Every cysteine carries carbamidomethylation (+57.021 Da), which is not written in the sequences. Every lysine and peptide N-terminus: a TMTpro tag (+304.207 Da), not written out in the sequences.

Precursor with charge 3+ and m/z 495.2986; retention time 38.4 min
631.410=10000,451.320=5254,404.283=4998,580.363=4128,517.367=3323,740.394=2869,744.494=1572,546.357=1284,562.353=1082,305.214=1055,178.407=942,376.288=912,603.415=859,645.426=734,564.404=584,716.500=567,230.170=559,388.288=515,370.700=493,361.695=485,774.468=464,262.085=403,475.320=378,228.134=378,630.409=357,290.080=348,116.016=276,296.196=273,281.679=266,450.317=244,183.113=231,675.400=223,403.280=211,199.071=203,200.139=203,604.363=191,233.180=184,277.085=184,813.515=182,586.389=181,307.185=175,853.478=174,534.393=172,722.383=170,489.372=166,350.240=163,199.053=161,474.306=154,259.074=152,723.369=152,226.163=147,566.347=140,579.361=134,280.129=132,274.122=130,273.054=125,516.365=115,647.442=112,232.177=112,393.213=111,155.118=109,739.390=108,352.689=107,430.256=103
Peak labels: y1 = 451.320; y1^2 = 226.163; y2 = 580.363; y3 = 740.394; y3^2 = 370.700; y4 = 853.478; b1 = 404.283; b2 = 517.367; b3 = 631.410; b4 = 744.494; y2-H2O = 562.353; y2-H2O^2 = 281.679; y3-H2O = 722.383; y3-NH3 = 723.369; y3-H2O^2 = 361.695; a1 = 376.288; a2 = 489.372; a3 = 603.415; a4 = 716.500; internal LN-CO = 200.139; internal LN = 228.134; internal CE-CO = 262.085; internal IC = 274.122; internal CE = 290.080; intact tag = 305.214
ID: VLNICEK 0.99
Modified residues: only the fixed ones | Elemental formula: C53[13C]14H116N12[15N]4O18S | Bonds covered: 6 of 6 | Source protein: N-alpha-acetyltransferase 50 (NAA50, Q9GZZ1) | Taxon: Homo sapiens | Peptide ends: one end was not made by the enzyme

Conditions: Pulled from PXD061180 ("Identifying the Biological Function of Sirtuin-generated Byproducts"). The sample was taken from Homo sapiens. The sample: strain: HCT116; material: cell lysate; extract: soluble fraction after 48-58 °C heat gradient; multiplexed treatments: water control, O-acetyl-ADP-ribose, ADP-ribose, nicotinamide, NAD, AMP (1 mM each). Proteins were proteolysed with trypsin. Fragment spectra were generated by HCD and measured on Orbitrap Fusion Lumos.